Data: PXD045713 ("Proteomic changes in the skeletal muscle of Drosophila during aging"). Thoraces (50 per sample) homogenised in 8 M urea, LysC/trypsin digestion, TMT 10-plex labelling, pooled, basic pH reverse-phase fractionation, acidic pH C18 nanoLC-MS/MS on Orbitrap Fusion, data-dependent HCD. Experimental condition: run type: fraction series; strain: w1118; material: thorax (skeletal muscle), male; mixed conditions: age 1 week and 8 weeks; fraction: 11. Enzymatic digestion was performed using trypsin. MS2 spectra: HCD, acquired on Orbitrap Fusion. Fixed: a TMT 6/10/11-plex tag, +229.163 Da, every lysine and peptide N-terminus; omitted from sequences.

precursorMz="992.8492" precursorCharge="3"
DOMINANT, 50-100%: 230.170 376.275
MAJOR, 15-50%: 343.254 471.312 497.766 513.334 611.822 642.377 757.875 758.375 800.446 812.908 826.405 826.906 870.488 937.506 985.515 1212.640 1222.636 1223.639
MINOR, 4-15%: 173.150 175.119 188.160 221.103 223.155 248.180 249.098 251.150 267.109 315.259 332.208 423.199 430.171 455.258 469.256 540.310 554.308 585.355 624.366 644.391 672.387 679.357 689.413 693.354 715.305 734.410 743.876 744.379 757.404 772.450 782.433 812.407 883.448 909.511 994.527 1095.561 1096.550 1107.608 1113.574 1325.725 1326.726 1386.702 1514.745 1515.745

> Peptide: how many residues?
21 residues.

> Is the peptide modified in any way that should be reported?
Nope.

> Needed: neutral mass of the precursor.
Taking the proton mass 1.00728 off the m/z and then multiplying by 3 gives 2975.526 Da.

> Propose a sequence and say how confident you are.
- LQNSQHGIDYEHLVQDLDEHK (99%)

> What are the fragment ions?
223.155 int(HL-CO); 230.170 intact tag; 249.098 int(EH-H2O); 251.150 int(HL); 267.109 int(EH); 315.259 a1+; 343.254 b1+; 376.275 y1+; 423.199 int(HGID); 430.171 int(YEH); 469.256 b6++; 471.312 b2+; 497.766 b7++; 513.334 y2+; 554.308 b8++; 585.355 b3+; 611.822 b9++; 624.366 y3-H2O+; 642.377 y3+; 644.391 a4+; 672.387 b4+; 693.354 b10++; 757.404 y4+; 757.875 b11++; 758.375 b11++ isotope; 772.450 a5+; 782.433 b5-H2O+; 800.446 b5+; 826.405 b12++; 826.906 b12++ isotope; 870.488 y5+; 909.511 a6+; 937.506 b6+; 985.515 y6+; 994.527 b7+; 1095.561 y7-H2O+; 1096.550 y7-NH3+; 1107.608 b8+; 1113.574 y7+; 1212.640 y8+; 1222.636 b9+; 1223.639 b9+ isotope; 1325.725 y9+; 1326.726 y9+ isotope; 1514.745 b11+; 1515.745 b11+ isotope